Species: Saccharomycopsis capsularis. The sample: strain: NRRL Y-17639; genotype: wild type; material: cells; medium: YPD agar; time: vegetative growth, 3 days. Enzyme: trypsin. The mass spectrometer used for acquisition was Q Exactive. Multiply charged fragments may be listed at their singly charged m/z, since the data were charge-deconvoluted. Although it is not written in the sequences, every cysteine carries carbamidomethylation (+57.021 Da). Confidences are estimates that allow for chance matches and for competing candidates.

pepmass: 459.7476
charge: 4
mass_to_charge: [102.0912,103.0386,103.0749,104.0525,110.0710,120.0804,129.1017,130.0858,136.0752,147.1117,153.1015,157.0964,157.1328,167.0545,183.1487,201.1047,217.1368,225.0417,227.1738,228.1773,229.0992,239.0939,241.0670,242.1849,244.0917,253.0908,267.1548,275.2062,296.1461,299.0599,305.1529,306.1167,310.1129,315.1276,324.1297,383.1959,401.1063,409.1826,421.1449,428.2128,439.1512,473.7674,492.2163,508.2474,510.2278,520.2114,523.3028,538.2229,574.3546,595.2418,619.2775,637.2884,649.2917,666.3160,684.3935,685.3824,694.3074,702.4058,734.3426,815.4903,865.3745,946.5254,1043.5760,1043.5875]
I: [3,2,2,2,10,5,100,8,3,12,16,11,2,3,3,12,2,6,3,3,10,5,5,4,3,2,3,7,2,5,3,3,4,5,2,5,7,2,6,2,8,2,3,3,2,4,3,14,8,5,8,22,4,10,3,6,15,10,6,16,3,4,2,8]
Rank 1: GVEGHDVVPMLQKALDK - firm, 99%
Monoisotopic mass: 1834.9611 Da | Explained intensity: 59% | Precursor neutral mass: 1834.961 Da
Fragment ions:
- 147.1117: y1
- 574.3546: y5
- 702.4058: y6
- 815.4903: y7
- 946.5254: y8
- 473.7674: y8^2
- 1043.5875: y9
- 157.0964: b2
- 595.2418: b6
- 694.3074: b7
- 130.0858: y1-NH3
- 684.3935: y6-H2O
- 685.3824: y6-NH3
- 129.1017: a2
- 666.3160: a7
- 201.1047: internal-PM-CO
- 229.0992: internal-PM
- 253.0908: internal-HD
- 306.1167: internal-EGH-H2O
- 310.1129: internal-GHD
- 324.1297: internal-EGH
- 439.1512: internal-EGHD
- 104.0525: Imm-M
- 110.0710: Imm-H